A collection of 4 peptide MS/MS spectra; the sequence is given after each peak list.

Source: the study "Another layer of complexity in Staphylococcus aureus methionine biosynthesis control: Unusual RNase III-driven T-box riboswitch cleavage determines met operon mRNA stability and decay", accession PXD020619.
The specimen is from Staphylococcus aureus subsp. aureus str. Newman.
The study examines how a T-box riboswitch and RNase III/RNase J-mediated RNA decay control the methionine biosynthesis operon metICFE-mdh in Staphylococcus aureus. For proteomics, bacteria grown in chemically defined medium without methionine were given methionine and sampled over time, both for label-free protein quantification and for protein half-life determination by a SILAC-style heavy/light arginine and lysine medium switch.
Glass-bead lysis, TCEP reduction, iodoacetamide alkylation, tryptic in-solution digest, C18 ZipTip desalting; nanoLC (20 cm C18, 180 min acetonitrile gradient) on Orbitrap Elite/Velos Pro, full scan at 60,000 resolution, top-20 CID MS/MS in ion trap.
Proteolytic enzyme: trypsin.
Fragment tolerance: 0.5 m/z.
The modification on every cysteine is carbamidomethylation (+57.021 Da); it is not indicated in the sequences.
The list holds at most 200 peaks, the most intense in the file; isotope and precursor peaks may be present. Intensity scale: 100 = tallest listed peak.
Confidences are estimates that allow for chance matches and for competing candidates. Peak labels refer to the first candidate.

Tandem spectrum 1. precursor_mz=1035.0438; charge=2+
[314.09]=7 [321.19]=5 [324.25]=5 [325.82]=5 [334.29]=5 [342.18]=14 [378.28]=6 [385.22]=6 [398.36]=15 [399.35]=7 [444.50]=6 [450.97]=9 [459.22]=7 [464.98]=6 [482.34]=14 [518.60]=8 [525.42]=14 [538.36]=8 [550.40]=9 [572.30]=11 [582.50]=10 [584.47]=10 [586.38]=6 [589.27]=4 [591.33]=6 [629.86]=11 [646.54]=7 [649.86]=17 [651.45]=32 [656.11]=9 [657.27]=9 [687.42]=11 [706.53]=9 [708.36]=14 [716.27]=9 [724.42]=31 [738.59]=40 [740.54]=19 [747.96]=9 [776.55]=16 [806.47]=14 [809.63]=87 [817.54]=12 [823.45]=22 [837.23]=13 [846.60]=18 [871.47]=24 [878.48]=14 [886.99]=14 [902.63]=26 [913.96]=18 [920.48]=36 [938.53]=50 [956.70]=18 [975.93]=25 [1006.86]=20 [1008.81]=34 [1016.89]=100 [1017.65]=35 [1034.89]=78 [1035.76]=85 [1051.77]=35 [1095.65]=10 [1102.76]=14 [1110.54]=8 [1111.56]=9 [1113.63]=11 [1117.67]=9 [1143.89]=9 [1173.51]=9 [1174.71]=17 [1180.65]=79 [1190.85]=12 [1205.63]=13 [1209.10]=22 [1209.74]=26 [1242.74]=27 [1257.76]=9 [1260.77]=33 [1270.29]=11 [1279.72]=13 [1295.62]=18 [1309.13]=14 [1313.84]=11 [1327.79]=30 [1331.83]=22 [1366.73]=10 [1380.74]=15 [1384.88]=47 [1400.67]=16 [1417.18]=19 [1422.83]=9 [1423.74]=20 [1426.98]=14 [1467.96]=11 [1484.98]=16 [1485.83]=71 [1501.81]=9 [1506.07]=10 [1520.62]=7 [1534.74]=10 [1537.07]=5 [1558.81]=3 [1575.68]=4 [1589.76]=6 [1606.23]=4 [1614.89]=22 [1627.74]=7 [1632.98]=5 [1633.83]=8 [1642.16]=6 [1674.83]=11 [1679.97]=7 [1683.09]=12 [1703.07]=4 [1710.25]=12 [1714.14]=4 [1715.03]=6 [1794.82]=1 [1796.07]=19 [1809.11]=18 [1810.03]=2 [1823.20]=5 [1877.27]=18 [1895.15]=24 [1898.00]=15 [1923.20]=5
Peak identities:
324.25  b(3)-H2O
550.40  y(4)
584.47  b(5)
651.45  y(5)
738.59  y(6)
809.63  y(7)
938.53  y(8)
1051.77  y(9)
1113.63  b(10)-H2O
1180.65  y(10)
1242.74  b(11)-H2O
1260.77  b(11)
1313.84  b(12)-H2O
1327.79  y(11)
1331.83  b(12)
1384.88  y(12)
1485.83  y(13)
1501.81  b(14)-H2O
1614.89  y(14)
1683.09  b(15)
1796.07  b(16)
1823.20  y(16)-H2O
1895.15  b(17)
Sequence: IDLLETGFELEASTYLVR 0.99
Calculated mass: 2068.0728 Da
Share of listed intensity explained: 32%

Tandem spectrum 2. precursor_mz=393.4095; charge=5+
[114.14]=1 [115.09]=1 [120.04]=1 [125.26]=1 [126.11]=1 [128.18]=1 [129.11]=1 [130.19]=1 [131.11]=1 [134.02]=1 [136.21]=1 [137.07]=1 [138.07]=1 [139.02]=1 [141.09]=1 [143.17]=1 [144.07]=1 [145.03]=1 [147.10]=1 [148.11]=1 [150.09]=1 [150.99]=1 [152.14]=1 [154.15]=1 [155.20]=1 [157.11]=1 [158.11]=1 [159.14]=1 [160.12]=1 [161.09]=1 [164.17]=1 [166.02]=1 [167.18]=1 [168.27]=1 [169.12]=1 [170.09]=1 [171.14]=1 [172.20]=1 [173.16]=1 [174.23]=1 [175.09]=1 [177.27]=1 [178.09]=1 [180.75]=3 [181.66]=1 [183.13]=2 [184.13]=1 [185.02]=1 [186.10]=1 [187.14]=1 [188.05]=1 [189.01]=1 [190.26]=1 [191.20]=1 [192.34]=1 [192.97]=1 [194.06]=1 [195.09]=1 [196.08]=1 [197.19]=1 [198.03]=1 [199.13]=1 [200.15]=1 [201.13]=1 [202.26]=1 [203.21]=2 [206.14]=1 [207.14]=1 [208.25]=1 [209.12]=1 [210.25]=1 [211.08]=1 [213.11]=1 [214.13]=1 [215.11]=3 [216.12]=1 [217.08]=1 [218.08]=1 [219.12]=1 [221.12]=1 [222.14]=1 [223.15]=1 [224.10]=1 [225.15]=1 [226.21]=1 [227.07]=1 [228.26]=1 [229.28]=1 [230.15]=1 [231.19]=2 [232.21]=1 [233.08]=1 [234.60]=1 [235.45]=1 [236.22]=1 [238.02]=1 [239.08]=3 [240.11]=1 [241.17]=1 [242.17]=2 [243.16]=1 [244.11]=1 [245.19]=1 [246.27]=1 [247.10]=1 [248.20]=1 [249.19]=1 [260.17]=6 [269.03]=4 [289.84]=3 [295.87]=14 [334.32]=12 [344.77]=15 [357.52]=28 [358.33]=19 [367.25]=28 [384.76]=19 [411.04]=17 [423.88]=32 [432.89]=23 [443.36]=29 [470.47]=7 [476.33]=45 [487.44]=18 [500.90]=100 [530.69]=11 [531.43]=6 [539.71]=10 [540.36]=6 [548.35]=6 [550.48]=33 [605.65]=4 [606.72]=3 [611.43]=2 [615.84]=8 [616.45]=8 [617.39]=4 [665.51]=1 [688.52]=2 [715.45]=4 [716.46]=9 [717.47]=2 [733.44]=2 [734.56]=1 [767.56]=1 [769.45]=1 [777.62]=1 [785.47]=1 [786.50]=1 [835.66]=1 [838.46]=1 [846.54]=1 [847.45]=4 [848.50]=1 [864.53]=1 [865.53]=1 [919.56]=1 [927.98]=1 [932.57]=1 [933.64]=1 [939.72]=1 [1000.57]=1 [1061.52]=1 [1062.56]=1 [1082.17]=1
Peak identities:
180.75  y(3) 2+
334.32  y(9) 3+ or y(6)-H2O 2+
367.25  b(7) 2+ or y(10) 3+
411.04  y(11) 3+
423.88  b(8)-H2O 2+ or b(4)
432.89  b(8) 2+
443.36  y(8) 2+ or y(4)-H2O
476.33  y(13) 3+
500.90  y(9) 2+
530.69  b(10)-H2O 2+
539.71  b(10) 2+
548.35  y(5)
550.48  y(10) 2+
615.84  y(11) 2+
715.45  b(7)-H2O
716.46  b(7)-NH3
717.47  b(7)-NH3 13C
847.45  b(8)-NH3
848.50  b(8)-NH3 13C
Sequence: QGTHLPVMVDVTHSTGRK 0.99
Calculated mass: 1962.0105 Da
Share of listed intensity explained: 63%

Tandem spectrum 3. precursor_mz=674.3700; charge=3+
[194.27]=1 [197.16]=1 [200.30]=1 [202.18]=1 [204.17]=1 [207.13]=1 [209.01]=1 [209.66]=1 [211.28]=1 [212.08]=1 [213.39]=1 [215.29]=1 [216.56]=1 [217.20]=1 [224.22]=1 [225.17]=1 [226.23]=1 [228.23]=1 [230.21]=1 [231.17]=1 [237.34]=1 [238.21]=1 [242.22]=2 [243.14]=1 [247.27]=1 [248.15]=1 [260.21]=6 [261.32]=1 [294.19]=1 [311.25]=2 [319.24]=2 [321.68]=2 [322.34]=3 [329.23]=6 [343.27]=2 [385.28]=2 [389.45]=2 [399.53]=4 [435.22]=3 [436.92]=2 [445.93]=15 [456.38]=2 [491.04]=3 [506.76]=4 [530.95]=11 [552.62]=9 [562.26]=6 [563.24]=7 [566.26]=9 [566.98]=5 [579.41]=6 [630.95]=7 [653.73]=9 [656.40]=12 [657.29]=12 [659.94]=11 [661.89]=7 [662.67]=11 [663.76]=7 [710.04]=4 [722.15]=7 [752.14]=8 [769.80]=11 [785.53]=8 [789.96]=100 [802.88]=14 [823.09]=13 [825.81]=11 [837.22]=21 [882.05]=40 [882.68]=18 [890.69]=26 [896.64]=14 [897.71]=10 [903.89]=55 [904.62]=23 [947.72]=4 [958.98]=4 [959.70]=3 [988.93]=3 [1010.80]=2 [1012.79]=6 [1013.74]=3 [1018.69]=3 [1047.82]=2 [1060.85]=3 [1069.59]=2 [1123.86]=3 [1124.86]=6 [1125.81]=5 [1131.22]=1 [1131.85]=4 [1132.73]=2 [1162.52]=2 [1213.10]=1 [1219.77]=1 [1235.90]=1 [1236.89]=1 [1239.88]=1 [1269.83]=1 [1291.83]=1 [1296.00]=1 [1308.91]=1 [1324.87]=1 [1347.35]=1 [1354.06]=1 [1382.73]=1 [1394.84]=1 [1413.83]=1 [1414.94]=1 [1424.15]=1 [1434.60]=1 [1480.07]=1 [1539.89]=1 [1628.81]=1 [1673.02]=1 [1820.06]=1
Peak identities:
329.23  a(3)
445.93  y(8) 2+
530.95  b(9) 2+
562.26  y(5)-NH3
566.26  b(10) 2+
579.41  y(5)
722.15  b(13) 2+
890.69  y(8)
1131.85  b(10)
1132.73  b(10) 13C
Sequence: EVQKDIAIYAPLTGEFVK 0.90
Calculated mass: 2020.0881 Da
Share of listed intensity explained: 14%

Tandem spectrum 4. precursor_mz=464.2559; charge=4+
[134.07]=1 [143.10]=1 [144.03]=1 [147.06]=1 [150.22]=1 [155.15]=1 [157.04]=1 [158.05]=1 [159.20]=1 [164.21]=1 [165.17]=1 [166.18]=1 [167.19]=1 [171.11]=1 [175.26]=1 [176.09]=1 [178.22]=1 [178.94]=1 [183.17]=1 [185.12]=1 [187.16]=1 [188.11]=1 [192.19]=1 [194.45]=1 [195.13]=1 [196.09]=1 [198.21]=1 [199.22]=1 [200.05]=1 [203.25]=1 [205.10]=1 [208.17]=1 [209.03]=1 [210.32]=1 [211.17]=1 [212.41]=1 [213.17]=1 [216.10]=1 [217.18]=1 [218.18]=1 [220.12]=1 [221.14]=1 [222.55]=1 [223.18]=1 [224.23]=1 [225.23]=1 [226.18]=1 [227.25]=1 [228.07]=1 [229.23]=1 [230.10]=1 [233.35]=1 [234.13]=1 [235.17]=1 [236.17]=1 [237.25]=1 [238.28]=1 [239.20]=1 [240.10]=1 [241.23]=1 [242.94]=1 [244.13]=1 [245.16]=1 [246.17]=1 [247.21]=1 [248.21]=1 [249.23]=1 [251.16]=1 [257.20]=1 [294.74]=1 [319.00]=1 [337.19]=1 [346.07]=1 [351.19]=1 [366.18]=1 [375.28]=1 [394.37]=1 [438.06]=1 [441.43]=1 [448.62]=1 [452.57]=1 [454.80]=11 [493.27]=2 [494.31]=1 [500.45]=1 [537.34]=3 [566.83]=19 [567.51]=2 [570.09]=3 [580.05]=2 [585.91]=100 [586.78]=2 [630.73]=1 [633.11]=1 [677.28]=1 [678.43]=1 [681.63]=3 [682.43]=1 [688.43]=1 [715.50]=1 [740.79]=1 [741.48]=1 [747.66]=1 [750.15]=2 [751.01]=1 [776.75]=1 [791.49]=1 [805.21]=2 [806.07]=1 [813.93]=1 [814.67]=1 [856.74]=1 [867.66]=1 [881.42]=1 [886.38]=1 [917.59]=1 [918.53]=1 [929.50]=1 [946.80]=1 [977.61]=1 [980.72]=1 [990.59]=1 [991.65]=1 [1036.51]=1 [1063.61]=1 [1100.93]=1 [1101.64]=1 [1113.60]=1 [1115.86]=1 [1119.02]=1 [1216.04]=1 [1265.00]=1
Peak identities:
454.80  y(11) 3+
566.83  y(14) 3+
570.09  b(15) 3+
585.91  y(15) 3+
681.63  y(11) 2+
750.15  y(12) 2+
805.21  y(13)-H2O 2+
Sequence: VGAQHPQYVVRPFIDK 0.90
Calculated mass: 1852.9948 Da
Share of listed intensity explained: 84%